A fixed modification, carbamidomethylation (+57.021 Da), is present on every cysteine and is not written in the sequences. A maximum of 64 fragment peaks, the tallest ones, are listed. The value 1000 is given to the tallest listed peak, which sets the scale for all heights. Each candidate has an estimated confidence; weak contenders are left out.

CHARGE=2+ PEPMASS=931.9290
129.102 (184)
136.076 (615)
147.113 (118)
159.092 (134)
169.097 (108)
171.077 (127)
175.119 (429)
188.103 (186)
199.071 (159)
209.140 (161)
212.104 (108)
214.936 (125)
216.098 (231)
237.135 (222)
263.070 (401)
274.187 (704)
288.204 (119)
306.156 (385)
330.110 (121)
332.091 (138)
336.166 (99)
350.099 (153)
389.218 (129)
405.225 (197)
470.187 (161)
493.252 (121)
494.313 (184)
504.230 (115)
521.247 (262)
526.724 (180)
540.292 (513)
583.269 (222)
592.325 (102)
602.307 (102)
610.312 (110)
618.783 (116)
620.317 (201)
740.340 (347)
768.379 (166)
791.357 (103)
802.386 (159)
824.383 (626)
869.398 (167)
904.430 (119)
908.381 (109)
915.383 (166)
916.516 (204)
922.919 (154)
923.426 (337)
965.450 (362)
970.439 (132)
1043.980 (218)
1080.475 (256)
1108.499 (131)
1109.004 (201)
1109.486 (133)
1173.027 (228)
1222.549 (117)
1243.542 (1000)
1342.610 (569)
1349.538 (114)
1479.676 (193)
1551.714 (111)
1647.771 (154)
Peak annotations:
y1 175.119
y4 540.292
y6 802.386
y7 965.450
y8 1080.475
y9 1243.542
y10 1342.610
y11 1479.676
y11++ 740.340
y13 1647.771
y13++ 824.383
b2 216.098
b5 521.247
b6 620.317
b2-NH3 199.071
b6-H2O 602.307
a2 188.103
a5 493.252
precursor-H2O++ 922.919
internal-PA 169.097
internal-HV-CO 209.140
internal-HV 237.135
internal-PAH 306.156
internal-PAHV 405.225
Imm-Y 136.076
precursor-H2O++ isotope 923.426
Matches: {"NTPAHVYDYFDFFAR": 0.99}
PTMs: none
Theoretical neutral mass: 1861.8424 Da
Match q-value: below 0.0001
Residues whose order the peaks leave open: N1-T2, P3-A4, F10-D11, F12-A14

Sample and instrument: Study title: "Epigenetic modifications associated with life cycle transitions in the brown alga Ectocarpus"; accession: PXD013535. Organism of origin: Ectocarpus siliculosus. Conditions of this sample: strain: Ec32; material: histones from isolated nuclei; extract: acid-extracted histones, SDS-PAGE gel band, protease digest. Peptides were generated by digestion with trypsin. The instrument in this experiment was Q Exactive HF-X; ions were fragmented by HCD.